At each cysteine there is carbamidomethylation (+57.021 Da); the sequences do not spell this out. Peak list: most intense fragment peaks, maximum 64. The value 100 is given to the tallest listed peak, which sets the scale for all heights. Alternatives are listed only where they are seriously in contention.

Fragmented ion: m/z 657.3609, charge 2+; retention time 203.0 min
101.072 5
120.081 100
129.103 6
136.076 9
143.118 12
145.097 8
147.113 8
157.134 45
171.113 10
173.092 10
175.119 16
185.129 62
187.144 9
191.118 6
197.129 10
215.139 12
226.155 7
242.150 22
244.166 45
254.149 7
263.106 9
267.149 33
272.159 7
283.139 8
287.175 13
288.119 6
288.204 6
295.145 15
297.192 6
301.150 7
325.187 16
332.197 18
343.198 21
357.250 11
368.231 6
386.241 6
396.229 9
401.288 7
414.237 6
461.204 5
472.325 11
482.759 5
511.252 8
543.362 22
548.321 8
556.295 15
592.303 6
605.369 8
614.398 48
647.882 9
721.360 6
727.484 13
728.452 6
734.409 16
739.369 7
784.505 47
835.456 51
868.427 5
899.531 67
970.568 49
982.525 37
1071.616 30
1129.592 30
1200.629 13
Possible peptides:
1) IAFFTETFLPK, probability 0.99
Modified residues: none | Formula: C66H96N12O16 | Calculated monoisotopic mass: 1312.7067 Da | Precursor mass error: +0.4 ppm | Matched intensity: 47% | Backbone bonds with an ion: 9 of 10 | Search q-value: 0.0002
Labelled peaks:
- imm(F), 120.081
- b2, 185.129
- y7, 835.456
- a2, 157.134
- y2, 244.166
- y8, 982.525
- int FF-CO, 267.149
- y9, 1129.592
- b3, 332.197
- y6, 734.409
- y9-H2O²⁺, 556.295
- int FF, 295.145
- y10, 1200.629
- y3, 357.250
- y5, 605.369
- y1, 147.113
- y2-H2O, 226.155
- y1-H2O, 129.103
- y10-NH3²⁺, 592.303
- y8-H2O²⁺, 482.759
Probably co-isolated: AGLTADGLAAALLR, 2+, precursor 656.88. Ions: y1 175.119, b3 242.150, y2 288.204, b4 343.198, y3 401.288, b5 414.237, y4 472.325, y5 543.362, y6 614.398, y7 727.484, y8 784.505, y9 899.531, y10 970.568, y11 1071.616

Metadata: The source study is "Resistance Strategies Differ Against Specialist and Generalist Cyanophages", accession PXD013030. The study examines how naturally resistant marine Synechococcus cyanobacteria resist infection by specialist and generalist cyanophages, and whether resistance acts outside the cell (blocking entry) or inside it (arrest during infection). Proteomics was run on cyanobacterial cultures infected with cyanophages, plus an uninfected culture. The sample: organism: Synechococcus; treatment: cyanophage infection. Peptides were produced with trypsin as the protease. Spectra were recorded on Q Exactive using HCD fragmentation.